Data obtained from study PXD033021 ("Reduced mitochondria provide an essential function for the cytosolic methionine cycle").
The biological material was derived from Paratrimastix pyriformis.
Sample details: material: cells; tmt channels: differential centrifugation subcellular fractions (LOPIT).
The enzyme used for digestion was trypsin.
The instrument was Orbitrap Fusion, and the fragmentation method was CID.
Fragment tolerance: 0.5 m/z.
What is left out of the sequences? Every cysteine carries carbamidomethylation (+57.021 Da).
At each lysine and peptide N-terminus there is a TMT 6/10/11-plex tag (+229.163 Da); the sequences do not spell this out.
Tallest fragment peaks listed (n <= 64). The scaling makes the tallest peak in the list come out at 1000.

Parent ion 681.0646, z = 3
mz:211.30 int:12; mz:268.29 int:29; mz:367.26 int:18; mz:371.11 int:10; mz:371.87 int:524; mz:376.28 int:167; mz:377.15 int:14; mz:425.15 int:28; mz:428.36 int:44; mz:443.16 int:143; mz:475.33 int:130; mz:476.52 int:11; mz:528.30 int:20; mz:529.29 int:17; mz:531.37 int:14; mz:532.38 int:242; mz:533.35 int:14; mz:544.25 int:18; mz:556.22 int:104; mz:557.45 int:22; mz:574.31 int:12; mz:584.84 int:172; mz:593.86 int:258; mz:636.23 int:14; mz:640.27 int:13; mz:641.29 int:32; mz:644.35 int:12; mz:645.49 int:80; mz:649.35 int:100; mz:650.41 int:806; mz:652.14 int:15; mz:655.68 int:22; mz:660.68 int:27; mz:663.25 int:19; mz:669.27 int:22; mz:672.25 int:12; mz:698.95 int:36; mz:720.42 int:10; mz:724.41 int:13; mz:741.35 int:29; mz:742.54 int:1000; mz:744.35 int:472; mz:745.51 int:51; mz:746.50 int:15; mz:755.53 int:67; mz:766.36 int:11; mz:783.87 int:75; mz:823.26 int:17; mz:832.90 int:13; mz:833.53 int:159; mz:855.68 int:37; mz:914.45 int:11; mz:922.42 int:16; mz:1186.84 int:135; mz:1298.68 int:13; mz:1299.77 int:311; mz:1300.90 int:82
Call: NVMAVPDTEIPIGVK
Reliability: 99%
Modifications: only the fixed ones | Precursor error: +1.2 ppm | Share of listed intensity explained: 90% | Cleavages seen: 8 of 14 | Observed mass: 2040.172 Da
Peak identities:
mz:211.30 int:12 "unknown"; mz:268.29 int:29 "unknown"; mz:367.26 int:18 "unknown"; mz:371.11 int:10 "unknown"; mz:371.87 int:524 "y5++"; mz:376.28 int:167 "y1"; mz:377.15 int:14 "y1 13C"; mz:425.15 int:28 "unknown"; mz:428.36 int:44 "y6++"; mz:443.16 int:143 "b2"; mz:475.33 int:130 "y2"; mz:476.52 int:11 "y2 13C"; mz:528.30 int:20 "unknown"; mz:529.29 int:17 "unknown"; mz:531.37 int:14 "unknown"; mz:532.38 int:242 "y3"; mz:533.35 int:14 "y3 13C"; mz:544.25 int:18 "unknown"; mz:556.22 int:104 "b3-H2O"; mz:557.45 int:22 "unknown"; mz:574.31 int:12 "unknown"; mz:584.84 int:172 "b9-H2O++"; mz:593.86 int:258 "b9++"; mz:636.23 int:14 "unknown"; mz:640.27 int:13 "unknown"; mz:641.29 int:32 "unknown"; mz:644.35 int:12 "unknown"; mz:645.49 int:80 "y4"; mz:649.35 int:100 "y10++"; mz:650.41 int:806 "b10++"; mz:652.14 int:15 "unknown"; mz:655.68 int:22 "unknown"; mz:660.68 int:27 "unknown"; mz:663.25 int:19 "unknown"; mz:669.27 int:22 "unknown"; mz:672.25 int:12 "unknown"; mz:698.95 int:36 "unknown"; mz:720.42 int:10 "unknown"; mz:724.41 int:13 "unknown"; mz:741.35 int:29 "unknown"; mz:742.54 int:1000 "y5"; mz:744.35 int:472 "b5"; mz:745.51 int:51 "b5 13C"; mz:746.50 int:15 "unknown"; mz:755.53 int:67 "b12++"; mz:766.36 int:11 "unknown"; mz:783.87 int:75 "b13++"; mz:823.26 int:17 "unknown"; mz:832.90 int:13 "unknown"; mz:833.53 int:159 "b14++"; mz:855.68 int:37 "y6"; mz:914.45 int:11 "unknown"; mz:922.42 int:16 "unknown"; mz:1186.84 int:135 "b9"; mz:1298.68 int:13 "unknown"; mz:1299.77 int:311 "b10"; mz:1300.90 int:82 "b10 13C"